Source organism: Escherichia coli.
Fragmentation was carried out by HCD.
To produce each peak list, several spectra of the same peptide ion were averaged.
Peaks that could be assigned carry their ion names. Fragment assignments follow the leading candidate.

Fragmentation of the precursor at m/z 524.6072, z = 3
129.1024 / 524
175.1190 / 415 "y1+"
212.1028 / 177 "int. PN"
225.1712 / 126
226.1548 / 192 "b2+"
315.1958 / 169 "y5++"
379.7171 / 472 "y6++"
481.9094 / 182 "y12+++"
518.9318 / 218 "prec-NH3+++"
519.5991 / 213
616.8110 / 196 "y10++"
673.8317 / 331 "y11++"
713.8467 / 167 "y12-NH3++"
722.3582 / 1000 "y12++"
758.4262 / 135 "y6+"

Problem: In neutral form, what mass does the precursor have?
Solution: 1570.800 Da, calculated as (m/z − 1.00728) × 3.

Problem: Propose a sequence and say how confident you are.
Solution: KPNAC[Carbamidomethyl]KDEQGRLR
Conf.: 99%
Competing matches: none